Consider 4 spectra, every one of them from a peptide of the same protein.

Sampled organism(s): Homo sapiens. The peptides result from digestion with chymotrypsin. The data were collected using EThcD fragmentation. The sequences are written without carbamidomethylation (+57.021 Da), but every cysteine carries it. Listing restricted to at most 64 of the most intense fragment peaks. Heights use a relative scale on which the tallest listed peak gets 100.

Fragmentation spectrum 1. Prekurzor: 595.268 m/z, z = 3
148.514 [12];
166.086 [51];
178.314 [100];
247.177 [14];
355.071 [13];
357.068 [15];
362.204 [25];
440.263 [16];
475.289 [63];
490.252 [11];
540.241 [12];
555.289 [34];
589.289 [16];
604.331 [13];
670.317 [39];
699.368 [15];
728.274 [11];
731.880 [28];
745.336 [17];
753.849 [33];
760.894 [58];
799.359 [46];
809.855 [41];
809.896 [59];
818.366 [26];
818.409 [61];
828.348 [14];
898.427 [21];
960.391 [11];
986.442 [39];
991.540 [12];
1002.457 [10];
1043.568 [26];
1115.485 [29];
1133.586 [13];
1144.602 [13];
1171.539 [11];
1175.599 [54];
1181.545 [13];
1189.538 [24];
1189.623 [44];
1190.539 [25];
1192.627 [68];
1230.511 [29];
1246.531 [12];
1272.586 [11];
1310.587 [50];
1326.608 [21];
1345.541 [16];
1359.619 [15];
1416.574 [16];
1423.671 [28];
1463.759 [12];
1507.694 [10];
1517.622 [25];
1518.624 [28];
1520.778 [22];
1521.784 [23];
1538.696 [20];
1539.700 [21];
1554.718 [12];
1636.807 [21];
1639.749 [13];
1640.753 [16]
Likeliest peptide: IHTADDEVKMDSFEF
Confidence in the match: 99%
Annotation: 166.086 [y1] | 1002.457 [y8] | 1246.531 [y10] | 986.442 [z8] | 1115.485 [z9] | 1230.511 [z10] | 1345.541 [z11] | 1416.574 [z12] | 1517.622 [z13] | 745.336 [b13(2+)] | 809.855 [b14(2+)] | 440.263 [c4] | 555.289 [c5] | 670.317 [c6] | 799.359 [c7] | 898.427 [c8] | 1272.586 [c11] | 1359.619 [c12] | 753.849 [c13(2+)] | 818.366 [c14(2+)] | 1518.624 [z13+H]

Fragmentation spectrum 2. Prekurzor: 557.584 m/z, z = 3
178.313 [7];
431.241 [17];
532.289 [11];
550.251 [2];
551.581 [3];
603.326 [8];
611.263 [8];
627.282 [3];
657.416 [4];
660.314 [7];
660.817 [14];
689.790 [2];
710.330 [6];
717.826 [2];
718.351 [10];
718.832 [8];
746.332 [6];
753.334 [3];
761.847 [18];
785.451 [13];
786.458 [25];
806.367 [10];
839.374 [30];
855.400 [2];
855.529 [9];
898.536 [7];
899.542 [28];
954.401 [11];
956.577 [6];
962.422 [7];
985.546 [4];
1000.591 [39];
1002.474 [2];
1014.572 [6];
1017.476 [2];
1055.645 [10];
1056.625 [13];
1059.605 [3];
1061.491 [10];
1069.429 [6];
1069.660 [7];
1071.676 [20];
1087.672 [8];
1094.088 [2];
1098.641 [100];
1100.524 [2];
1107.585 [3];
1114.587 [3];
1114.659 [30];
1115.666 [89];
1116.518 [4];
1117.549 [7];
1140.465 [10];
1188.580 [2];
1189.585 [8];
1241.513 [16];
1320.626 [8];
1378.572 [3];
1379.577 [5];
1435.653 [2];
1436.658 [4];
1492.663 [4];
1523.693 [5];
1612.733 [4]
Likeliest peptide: YIHTADDEVKMDSF
Confidence in the match: 99%
Annotation: 627.282 [y5] | 855.400 [y7] | 611.263 [z5] | 710.330 [z6] | 839.374 [z7] | 954.401 [z8] | 1069.429 [z9] | 1140.465 [z10] | 1241.513 [z11] | 1378.572 [z12] | 689.790 [z12(2+)] | 746.332 [z13(2+)] | 753.334 [b13(2+)] | 431.241 [c3] | 532.289 [c4] | 603.326 [c5] | 718.351 [c6] | 962.422 [c8] | 1061.491 [c9] | 1189.585 [c10] | 1320.626 [c11] | 660.817 [c11(2+)] | 1435.653 [c12] | 761.847 [c13(2+)] | 1379.577 [z12+H] | 1492.663 [z13+H] | 1188.580 [c10-H] | 551.581 [prec-H2O(3+)]

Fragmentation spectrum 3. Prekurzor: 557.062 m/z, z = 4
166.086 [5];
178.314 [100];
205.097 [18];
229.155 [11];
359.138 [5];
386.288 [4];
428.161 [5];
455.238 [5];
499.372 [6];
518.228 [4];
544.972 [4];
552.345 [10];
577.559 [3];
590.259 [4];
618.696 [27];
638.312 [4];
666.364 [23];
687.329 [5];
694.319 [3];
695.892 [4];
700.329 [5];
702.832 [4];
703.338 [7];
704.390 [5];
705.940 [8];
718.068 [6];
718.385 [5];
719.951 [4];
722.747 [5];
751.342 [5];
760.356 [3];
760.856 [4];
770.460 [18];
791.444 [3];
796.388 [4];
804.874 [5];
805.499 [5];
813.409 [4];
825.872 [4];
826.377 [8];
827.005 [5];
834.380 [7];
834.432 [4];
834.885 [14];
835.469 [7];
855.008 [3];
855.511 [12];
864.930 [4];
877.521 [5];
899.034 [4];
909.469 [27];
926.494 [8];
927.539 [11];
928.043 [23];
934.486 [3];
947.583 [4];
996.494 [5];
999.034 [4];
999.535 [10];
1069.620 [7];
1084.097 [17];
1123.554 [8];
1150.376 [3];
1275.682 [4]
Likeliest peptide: VIRIHPVDRLPPELGSGCPL
Confidence in the match: 99%
Annotation: 229.155 [y2] | 590.259 [y6] | 703.338 [y7] | 687.329 [z7] | 1123.554 [z11] | 999.034 [b18(2+)] | 666.364 [b18(3+)] | 386.288 [c3] | 499.372 [c4] | 947.583 [c8] | 552.345 [c9(2+)] | 705.940 [c12(2+)] | 770.460 [c13(2+)] | 827.005 [c14(2+)] | 855.511 [c15(2+)] | 899.034 [c16(2+)] | 927.539 [c17(2+)] | 618.696 [c17(3+)] | 704.390 [c19(3+)] | 518.228 [z5+H] | 1069.620 [b9-NH3] | 928.043 [c17(2+) iso1]

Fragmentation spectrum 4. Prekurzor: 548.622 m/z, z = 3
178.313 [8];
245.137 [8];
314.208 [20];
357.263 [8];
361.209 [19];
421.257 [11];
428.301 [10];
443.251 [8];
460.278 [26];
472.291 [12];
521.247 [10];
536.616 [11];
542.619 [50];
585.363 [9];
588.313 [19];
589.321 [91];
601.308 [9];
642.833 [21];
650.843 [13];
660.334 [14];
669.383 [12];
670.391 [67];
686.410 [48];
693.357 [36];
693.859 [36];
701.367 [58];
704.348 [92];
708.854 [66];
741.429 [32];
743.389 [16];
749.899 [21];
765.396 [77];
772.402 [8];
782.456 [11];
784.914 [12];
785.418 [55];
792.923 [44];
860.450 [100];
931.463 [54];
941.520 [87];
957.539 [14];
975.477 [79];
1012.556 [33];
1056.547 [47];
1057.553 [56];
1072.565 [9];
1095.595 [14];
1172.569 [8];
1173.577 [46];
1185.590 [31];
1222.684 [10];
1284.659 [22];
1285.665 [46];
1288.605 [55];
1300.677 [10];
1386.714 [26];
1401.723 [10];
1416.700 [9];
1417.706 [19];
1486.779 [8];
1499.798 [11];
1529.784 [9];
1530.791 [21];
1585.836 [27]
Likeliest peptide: ELTVEDRDTPDKLL
Confidence in the match: 99%
Annotation: 585.363 [y5] | 686.410 [y6] | 957.539 [y8] | 1072.565 [y9] | 601.308 [y10(2+)] | 1300.677 [y11] | 650.843 [y11(2+)] | 1401.723 [y12] | 701.367 [y12(2+)] | 357.263 [z3] | 472.291 [z4] | 670.391 [z6] | 785.418 [z7] | 941.520 [z8] | 1056.547 [z9] | 1185.590 [z10] | 1284.659 [z11] | 642.833 [z11(2+)] | 693.357 [z12(2+)] | 749.899 [z13(2+)] | 443.251 [b4] | 361.209 [c3] | 460.278 [c4] | 589.321 [c5] | 704.348 [c6] | 860.450 [c7] | 975.477 [c8] | 1173.577 [c10] | 1288.605 [c11] | 1416.700 [c12] | 708.854 [c12(2+)] | 1529.784 [c13] | 765.396 [c13(2+)] | 669.383 [y6-NH3] | 1057.553 [z9+H] | 1285.665 [z11+H] | 1386.714 [z12+H] | 1499.798 [z13+H] | 521.247 [b9-H2O(2+)] | 588.313 [c5-H] | 1172.569 [c10-H] | 542.619 [prec-H2O(3+)] | 314.208 [int(LTV)] | 693.859 [z12(2+) iso1]

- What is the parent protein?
  FRAS1-related extracellular matrix protein 2 (FREM2, Q5SZK8).